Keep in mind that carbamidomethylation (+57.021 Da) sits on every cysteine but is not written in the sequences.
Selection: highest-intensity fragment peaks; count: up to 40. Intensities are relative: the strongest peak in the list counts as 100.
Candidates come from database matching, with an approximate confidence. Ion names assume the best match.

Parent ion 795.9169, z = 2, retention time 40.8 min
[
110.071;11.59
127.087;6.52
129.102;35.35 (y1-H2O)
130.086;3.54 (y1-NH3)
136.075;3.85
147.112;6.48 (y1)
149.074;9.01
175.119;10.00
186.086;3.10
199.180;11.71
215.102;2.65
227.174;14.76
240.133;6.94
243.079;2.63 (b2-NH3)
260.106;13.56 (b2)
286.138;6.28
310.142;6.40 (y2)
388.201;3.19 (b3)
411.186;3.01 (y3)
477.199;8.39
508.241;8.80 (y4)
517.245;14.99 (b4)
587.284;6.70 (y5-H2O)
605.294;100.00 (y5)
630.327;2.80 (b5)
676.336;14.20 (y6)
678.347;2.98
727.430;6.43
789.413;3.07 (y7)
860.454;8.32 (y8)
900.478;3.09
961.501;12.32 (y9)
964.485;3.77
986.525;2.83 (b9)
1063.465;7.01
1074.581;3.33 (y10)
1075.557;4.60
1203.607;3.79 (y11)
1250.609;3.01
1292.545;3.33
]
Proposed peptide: MQKEITALAPPTM[Dioxidation]K
ID confidence: 90%
Alternatives: none found
PTMs: dioxidation on M13; Precursor mass error: +2.2 ppm; Share of listed intensity explained: 66%; Bonds covered: 12 of 13; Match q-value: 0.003

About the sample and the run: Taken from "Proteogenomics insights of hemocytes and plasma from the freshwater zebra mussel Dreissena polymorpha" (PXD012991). Organism: Dreissena polymorpha. Digestion of the proteins employed trypsin. Tandem mass spectra were obtained on Q Exactive.